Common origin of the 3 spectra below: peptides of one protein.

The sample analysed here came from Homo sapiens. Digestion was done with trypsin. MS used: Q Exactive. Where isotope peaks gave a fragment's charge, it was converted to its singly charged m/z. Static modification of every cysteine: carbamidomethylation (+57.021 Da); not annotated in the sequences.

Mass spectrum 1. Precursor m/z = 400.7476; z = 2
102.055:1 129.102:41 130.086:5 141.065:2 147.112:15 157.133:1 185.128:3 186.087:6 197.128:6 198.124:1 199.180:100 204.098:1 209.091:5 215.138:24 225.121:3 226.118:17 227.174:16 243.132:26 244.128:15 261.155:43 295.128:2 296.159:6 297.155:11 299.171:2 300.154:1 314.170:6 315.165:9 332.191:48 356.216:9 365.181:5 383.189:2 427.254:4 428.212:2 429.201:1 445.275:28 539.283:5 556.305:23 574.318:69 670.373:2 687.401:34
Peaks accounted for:
ion	m/z
y1	147.11
y2	261.16
y3	332.19
y4	445.28
y5	574.32
y6	687.40
b2	227.17
b3	356.22
y1-H2O	129.10
y1-NH3	130.09
y2-NH3	244.13
y3-NH3	315.17
y5-H2O	556.31
y6-NH3	670.37
a2	199.18
int IA-CO	157.13
int IA	185.13
int AN	186.09
int IE-CO	215.14
int IE-H2O	225.12
int IE	243.13
int EIA-H2O	296.16
int IAN	299.17
int EIA	314.17
int IEIA	427.25
int EIAN	428.21
Imm-E	102.06
Putative peptide: IIEIANK (prob. 0.99)

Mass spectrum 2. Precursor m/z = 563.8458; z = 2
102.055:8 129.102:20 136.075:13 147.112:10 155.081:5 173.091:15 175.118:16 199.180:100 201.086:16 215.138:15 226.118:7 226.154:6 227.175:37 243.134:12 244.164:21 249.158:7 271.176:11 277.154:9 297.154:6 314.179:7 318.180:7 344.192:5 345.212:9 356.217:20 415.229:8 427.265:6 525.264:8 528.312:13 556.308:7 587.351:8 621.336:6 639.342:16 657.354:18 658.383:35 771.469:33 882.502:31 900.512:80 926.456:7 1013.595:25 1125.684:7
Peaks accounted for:
ion	m/z
y1	147.11
y2	244.16
y3	345.21
y5	587.35
y6	658.38
y7	771.47
y8	900.51
y9	1013.60
b2	227.18
b3	356.22
y1-H2O	129.10
y2-H2O	226.15
y8-H2O	882.50
a2	199.18
int IE-CO	215.14
int IE	243.13
int ANK	314.18
int NKT	344.19
int ANKT	415.23
int IANK	427.27
Imm-E	102.06
Putative peptide: IIEIANKTPK (prob. 0.99)

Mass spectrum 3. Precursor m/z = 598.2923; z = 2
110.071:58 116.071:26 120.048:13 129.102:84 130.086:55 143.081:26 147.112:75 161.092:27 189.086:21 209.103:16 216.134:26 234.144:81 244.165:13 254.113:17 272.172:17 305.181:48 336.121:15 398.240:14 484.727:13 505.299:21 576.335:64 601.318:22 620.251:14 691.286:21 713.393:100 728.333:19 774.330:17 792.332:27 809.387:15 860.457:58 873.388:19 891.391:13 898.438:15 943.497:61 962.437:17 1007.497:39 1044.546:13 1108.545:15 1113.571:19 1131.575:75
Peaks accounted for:
ion	m/z
y1	147.11
y2	234.14
y3	305.18
y5	505.30
y6	576.34
y7	713.39
y8	860.46
y9	1007.50
y10	1108.55
b2	189.09
b3	336.12
b5	620.25
b6	691.29
b7	792.33
b9	962.44
y1-H2O	129.10
y1-NH3	130.09
y2-H2O	216.13
y9-CH4SO	943.50
y10-CH4SO	1044.55
b7-CH4SO	728.33
b8-H2O	873.39
b9-CH4SO	898.44
a2	161.09
int HA	209.10
Imm-H	110.07
Putative peptide: STM(+15.99)FHATVASK (prob. 0.99)

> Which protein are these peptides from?
Myeloid cell nuclear differentiation antigen (MNDA, P41218).

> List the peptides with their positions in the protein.
STMFHATVASK (233-243), IIEIANK (299-305), IIEIANKTPK (299-308).

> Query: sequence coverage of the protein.
Sequence coverage: 21/407 residues, 5%.